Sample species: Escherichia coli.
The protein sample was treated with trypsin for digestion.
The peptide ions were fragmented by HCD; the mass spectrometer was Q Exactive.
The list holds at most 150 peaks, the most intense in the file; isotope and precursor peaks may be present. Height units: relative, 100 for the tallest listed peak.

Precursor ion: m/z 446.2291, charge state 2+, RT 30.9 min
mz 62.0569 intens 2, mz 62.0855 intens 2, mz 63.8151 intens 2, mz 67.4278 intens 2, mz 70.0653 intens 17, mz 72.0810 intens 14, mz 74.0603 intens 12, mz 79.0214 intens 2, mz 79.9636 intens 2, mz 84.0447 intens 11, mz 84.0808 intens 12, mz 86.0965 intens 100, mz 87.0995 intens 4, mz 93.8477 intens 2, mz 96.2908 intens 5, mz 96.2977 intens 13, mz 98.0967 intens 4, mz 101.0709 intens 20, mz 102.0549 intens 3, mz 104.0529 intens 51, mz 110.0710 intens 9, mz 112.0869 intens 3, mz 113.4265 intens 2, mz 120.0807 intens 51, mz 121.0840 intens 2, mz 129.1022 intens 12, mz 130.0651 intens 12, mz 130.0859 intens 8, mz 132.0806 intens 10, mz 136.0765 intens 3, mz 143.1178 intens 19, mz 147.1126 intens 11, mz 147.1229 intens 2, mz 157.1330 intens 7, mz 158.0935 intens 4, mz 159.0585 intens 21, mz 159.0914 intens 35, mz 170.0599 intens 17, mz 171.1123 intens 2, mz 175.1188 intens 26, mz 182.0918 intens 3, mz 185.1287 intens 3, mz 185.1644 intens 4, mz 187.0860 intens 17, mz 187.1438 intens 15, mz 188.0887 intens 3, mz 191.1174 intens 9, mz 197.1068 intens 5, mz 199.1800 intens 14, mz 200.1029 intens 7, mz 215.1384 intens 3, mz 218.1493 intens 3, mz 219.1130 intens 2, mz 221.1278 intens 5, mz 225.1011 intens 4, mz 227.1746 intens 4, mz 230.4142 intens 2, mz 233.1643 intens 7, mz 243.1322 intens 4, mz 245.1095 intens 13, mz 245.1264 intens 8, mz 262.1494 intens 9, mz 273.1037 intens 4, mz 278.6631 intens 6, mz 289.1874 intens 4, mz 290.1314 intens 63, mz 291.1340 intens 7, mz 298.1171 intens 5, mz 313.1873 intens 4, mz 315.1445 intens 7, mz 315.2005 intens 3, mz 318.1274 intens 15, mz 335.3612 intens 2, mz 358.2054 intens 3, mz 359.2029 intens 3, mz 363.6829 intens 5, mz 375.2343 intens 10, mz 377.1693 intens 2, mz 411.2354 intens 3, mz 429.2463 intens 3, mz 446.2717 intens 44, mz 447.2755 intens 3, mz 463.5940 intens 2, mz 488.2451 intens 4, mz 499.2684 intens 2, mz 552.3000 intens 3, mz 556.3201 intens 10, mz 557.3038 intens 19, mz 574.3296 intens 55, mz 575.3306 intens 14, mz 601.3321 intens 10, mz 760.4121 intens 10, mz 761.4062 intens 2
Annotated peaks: 175.1188: y1 | 262.1494: y2 | 375.2343: y3 | 574.3296: y5 | 760.4121: y6 | 318.1274: b2 | 158.0935: y1-NH3 | 245.1264: y2-NH3 | 358.2054: y3-NH3 | 429.2463: y4-NH3 | 556.3201: y5-H2O | 557.3038: y5-NH3 | 278.6631: y5-H2O++ | 290.1314: a2 | 157.1330: AI-CO internal | 185.1287: AI internal | 200.1029: QA internal | 313.1873: QAI internal | 315.1445: WQ internal | 499.2684: WQAI internal | 84.0447: Q-NH3 immonium | 86.0965: L/I immonium | 101.0709: Q immonium | 104.0529: M immonium | 112.0869: R-NH3 immonium | 159.0914: W immonium | 87.0995: L/I immonium isotope | 291.1340: a2 isotope | 575.3306: y5 isotope
Peptide call: MWQAISR
Confidence in the match: 0.99
Runners-up: none
PTMs: none | Molecular formula: C39H62N12O10S | Theoretical neutral mass: 890.4433 Da | Precursor error: +0.4 ppm | Matched intensity: 51% | Cleavages seen: 5 of 6 | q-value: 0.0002 | Organism: Escherichia coli | Observed mass: 890.444 Da | Order taken from the database: Q3-A4